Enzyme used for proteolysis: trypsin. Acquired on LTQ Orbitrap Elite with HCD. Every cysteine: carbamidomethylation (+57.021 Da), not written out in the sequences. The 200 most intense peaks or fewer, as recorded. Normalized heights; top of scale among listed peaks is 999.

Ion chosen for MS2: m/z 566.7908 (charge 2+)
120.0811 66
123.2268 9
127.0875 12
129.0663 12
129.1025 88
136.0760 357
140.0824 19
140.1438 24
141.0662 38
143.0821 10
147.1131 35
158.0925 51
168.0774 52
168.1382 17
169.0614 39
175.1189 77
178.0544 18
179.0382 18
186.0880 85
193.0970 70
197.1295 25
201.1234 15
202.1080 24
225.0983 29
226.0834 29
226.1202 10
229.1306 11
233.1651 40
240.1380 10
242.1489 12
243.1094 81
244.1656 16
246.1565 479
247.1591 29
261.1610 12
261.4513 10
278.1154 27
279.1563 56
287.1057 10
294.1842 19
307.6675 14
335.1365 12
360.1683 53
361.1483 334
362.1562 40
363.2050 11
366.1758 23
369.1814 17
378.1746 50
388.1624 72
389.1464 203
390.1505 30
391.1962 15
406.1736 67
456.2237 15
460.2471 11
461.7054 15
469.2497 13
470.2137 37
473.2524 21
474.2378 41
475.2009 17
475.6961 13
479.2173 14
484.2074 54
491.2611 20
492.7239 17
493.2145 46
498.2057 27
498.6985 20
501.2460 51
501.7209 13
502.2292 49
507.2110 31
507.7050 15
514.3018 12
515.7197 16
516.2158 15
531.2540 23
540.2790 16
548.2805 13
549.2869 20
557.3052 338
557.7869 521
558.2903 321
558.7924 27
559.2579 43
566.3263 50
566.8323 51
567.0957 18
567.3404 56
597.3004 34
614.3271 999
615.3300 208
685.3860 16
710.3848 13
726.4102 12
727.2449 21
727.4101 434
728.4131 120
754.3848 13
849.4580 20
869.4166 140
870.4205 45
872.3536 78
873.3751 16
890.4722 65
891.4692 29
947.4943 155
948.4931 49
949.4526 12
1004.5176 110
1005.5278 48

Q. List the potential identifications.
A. QGGYLGPVDAR
Estimated confidence: near certain, 99%
Runners-up: n/a

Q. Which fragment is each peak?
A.
m/z 136.0760: immonium Y
m/z 158.0925: a2
m/z 168.0774: b2-H2O
m/z 169.0614: b2-NH3
m/z 175.1189: y1
m/z 186.0880: b2
m/z 197.1295: internal PV
m/z 225.0983: b3-H2O
m/z 226.0834: b3-NH3
m/z 229.1306: y2-NH3
m/z 243.1094: b3
m/z 246.1565: y2
m/z 247.1591: y2 M+1
m/z 278.1154: internal GGY
m/z 279.1563: y5 2+
m/z 307.6675: y6 2+
m/z 378.1746: a4
m/z 388.1624: b4-H2O
m/z 389.1464: b4-NH3
m/z 390.1505: b4-NH3 M+1
m/z 391.1962: internal GGYL
m/z 406.1736: b4
m/z 460.2471: y4
m/z 501.2460: b5-H2O
m/z 502.2292: b5-NH3
m/z 540.2790: y5-NH3
m/z 557.3052: y5
m/z 557.7869: parent-H2O 2+
m/z 558.2903: parent-H2O 2+ M+1
m/z 558.7924: parent-H2O 2+ M+2
m/z 559.2579: b6-NH3
m/z 597.3004: y6-NH3
m/z 614.3271: y6
m/z 615.3300: y6 M+1
m/z 710.3848: y7-NH3
m/z 727.4101: y7
m/z 728.4131: y7 M+1
m/z 754.3848: b8-H2O
m/z 869.4166: b9-H2O
m/z 870.4205: b9-H2O M+1
m/z 890.4722: y8
m/z 891.4692: y8 M+1
m/z 947.4943: y9
m/z 948.4931: y9 M+1
m/z 1004.5176: y10
m/z 1005.5278: y10 M+1

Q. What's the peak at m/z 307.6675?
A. m/z 307.6675 is assigned as y6 2+, that is, the last 6 residues (GPVDAR), charge 2+.

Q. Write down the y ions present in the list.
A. y1, y2, y4, y5, y6, y7, y8, y9 and y10.

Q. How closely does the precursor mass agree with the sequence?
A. The m/z should be 566.7909 in theory, so the error is -0.2 ppm.

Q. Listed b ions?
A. b2, b3 and b4.